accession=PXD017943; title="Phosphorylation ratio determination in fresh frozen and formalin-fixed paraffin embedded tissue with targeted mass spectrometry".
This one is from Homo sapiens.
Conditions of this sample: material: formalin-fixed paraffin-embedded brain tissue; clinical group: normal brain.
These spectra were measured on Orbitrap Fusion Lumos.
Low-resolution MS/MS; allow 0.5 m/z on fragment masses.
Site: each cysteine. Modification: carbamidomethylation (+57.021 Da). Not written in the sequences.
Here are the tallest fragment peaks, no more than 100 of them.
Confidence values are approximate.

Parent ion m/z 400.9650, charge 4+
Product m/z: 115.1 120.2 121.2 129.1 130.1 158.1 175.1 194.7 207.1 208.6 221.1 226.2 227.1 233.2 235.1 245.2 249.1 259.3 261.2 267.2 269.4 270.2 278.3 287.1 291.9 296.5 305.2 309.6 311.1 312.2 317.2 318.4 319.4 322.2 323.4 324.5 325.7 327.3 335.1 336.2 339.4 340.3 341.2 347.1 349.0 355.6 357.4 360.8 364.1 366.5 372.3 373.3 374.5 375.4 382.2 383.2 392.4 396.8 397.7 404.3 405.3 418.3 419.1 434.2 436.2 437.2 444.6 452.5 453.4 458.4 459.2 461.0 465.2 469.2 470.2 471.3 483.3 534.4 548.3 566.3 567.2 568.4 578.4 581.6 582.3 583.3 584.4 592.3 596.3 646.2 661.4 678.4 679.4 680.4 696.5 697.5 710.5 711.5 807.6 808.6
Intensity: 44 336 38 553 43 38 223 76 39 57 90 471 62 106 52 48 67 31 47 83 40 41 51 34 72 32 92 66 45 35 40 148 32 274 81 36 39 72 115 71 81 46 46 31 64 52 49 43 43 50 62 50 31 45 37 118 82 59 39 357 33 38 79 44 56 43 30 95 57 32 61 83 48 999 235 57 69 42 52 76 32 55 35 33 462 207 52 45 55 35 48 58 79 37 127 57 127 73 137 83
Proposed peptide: KS[+79.9663]HTFLPKIFFR
Confidence: 65%
Alternative assignments: KSHT[+79.9663]FLPKIFFR (prob. 35%)
Positional isomers that this scan does not fully resolve.
Neutral mass: 1599.831 Da
What each peak is, assuming the first: 120.2 = immonium F, 175.1 = y1, 305.2 = y2-NH3, 322.2 = y2, 404.3 = y6++, 436.2 = b4-H3PO4, 461.0 = y7++, 469.2 = y3, 470.2 = y3 iso1, 582.3 = y4, 583.3 = y4 iso1, 710.5 = y5, 711.5 = y5 iso1, 807.6 = y6, 808.6 = y6 iso1